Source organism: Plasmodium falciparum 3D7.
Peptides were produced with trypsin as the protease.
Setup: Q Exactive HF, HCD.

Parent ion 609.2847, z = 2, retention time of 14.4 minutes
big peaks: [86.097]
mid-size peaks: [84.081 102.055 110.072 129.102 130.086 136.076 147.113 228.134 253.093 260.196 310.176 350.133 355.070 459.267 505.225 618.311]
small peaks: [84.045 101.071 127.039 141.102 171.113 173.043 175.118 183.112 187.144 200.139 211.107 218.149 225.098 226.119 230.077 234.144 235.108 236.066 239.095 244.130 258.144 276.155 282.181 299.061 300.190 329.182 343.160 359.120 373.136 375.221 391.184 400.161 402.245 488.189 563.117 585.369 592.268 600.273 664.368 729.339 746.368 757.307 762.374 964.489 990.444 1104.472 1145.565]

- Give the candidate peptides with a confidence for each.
  * INDEQINDEK [confident, 99%]

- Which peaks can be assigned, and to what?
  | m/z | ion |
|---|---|
| 147.11 | y1 |
| 276.16 | y2 |
| 391.18 | y3 |
| 505.23 | y4 |
| 618.31 | y5 |
| 746.37 | y6 |
| 990.44 | y8 |
| 1104.47 | y9 |
| 228.13 | b2 |
| 343.16 | b3 |
| 600.27 | b5 |
| 129.10 | y1-H2O |
| 130.09 | y1-NH3 |
| 258.14 | y2-H2O |
| 729.34 | y6-NH3 |
| 211.11 | b2-NH3 |
| 200.14 | a2 |
| 359.12 | NDE internal |
| 373.14 | DEQ internal |
| 84.05 | E-H2O immonium |
| 84.08 | K-NH3 immonium |
| 86.10 | L/I immonium |
| 101.07 | Q immonium |
| 102.06 | E immonium |

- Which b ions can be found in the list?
  b2, b3 and b5.